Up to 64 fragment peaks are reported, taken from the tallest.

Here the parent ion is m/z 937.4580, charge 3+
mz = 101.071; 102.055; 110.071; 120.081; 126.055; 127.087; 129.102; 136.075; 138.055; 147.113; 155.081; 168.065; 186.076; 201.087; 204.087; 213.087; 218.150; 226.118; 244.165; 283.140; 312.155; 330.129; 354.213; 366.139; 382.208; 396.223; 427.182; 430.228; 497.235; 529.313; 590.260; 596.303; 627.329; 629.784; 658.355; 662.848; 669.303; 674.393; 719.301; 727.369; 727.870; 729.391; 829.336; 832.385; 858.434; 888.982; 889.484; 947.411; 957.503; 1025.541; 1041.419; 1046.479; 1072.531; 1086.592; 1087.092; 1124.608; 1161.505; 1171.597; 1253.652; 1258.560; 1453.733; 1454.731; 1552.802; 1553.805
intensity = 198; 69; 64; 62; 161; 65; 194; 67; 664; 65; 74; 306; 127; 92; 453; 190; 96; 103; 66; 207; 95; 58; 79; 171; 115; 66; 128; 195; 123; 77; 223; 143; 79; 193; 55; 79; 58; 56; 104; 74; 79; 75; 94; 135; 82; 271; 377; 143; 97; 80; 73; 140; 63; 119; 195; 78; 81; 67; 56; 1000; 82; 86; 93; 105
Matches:
1. GPQVDVKGPFVEAEVPDVDLEC(+57.02)PDAK (prob. 99%)
Modified residues: carbamidomethylation on C22
Chemical formula: C123H192N30O43S
Calculated mass: 2809.3480 Da
Backbone bonds with an ion: 20 of 25
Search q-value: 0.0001
Organism: Homo sapiens
Precursor neutral mass: 2809.352 Da
Residues whose order the peaks leave open: G1-P2, K7-F10, P23-D24
Assignments: 101.071 immonium Q | 102.055 immonium E | 120.081 immonium F | 127.087 a(2) | 129.102 y(1)-H2O | 147.113 y(1) | 155.081 b(2) | 201.087 int(EA) | 213.087 int(PD) | 218.150 y(2) | 226.118 int(PQ) | 283.140 b(3) | 312.155 int(VPD) | 330.129 int(EAE) | 354.213 a(4) | 382.208 b(4) | 427.182 int(PDVD) | 430.228 y(4) | 497.235 b(5) | 590.260 y(5) | 596.303 b(6) | 627.329 b(12)²⁺ | 629.784 y(11)²⁺ | 662.848 b(13)²⁺ | 669.303 int(PDVDLE) | 719.301 y(6) | 727.369 b(14)²⁺ | 727.870 b(14)²⁺+i | 832.385 y(7) | 947.411 y(8) | 1025.541 b(10) | 1046.479 y(9) | 1124.608 b(11) | 1161.505 y(10) | 1253.652 b(12) | 1258.560 y(11) | 1453.733 b(14) | 1454.731 b(14)+i | 1552.802 b(15) | 1553.805 b(15)+i

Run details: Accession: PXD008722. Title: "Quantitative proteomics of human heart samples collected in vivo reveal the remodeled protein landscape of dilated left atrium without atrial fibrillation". Material from Homo sapiens was analysed. Recorded for this sample: material: right atrium biopsy; clinical group: mitral valve regurgitation; fraction: 4. Protease used: trypsin. MS/MS on Q Exactive, fragmentation by HCD.